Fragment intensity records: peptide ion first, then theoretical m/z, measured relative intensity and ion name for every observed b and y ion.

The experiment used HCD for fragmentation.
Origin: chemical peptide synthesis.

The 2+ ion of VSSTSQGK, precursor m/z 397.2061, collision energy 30
147.113 94 y1
187.108 222 b2
204.134 103 y2
332.193 93 y3
419.225 211 y4
520.273 164 y5
590.278 21 b6
607.305 641 y6
694.337 999 y7

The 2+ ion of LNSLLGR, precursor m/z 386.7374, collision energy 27
175.119 57 y1
228.134 218 b2
232.140 180 y2
315.166 67 b3
345.224 481 y3
428.250 5 b4
458.309 185 y4
545.341 999 y5
659.383 597 y6

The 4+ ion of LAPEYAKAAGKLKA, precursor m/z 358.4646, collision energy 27
166.121 4 y3^2
185.128 148 b2
218.150 72 y2
258.679 11 y5^2
294.197 39 y6^2
329.716 68 y7^2
331.234 37 y3
393.763 52 y8^2
416.243 999 y12^3
429.282 58 y9^2
439.922 41 y13^3
459.329 12 y4
510.814 185 y10^2
516.350 87 y5
575.335 219 y11^2
587.388 109 y6
623.861 74 y12^2
658.425 98 y7
786.520 18 y8
857.557 16 y9
1020.620 7 y10

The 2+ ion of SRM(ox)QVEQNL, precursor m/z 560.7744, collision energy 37
132.102 228 y1
244.140 140 b2
246.145 240 y2
260.121 120 b4^2
309.655 94 b5^2
374.176 57 b6^2
391.176 181 b3
438.206 68 b7^2
519.234 701 b4
618.303 878 b5
747.345 999 b6
875.404 345 b7
989.447 95 b8

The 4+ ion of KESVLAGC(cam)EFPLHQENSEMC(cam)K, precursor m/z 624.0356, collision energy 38
147.113 695 y1
173.092 95 b3^2
258.145 310 b2
279.168 83 b5^2
307.143 999 y2
438.184 224 y3
444.245 518 b4
557.329 638 b5
581.734 554 y9^2
628.366 234 b6
638.276 63 y10^2
654.259 116 y5
685.388 116 b7
686.803 416 y11^2
760.337 240 y12^2
897.344 267 y7
974.461 199 b9
1025.403 306 y8
1162.462 217 y9
1372.598 82 y11

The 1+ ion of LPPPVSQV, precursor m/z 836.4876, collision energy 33
211.144 202 b2
246.145 11 y2
308.197 84 b3
333.177 42 y3
405.250 17 b4
504.318 52 b5
529.298 129 y5
591.350 16 b6
626.351 999 y6
719.409 28 b7
723.404 636 y7

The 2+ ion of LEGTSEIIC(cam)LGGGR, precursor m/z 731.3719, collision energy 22
243.134 426 b2
289.162 119 y3
300.155 104 b3
346.183 504 y4
401.203 205 b4
459.267 218 y5
488.235 120 b5
610.309 314 y12^2
617.278 202 b6
619.298 833 y6
674.830 147 y13^2
730.362 363 b7
732.382 999 y7
843.446 219 b8
845.466 594 y8
974.509 315 y9
1003.477 116 b9
1061.541 549 y10
1116.561 129 b10
1162.589 125 y11
1173.582 46 b11
1219.610 714 y12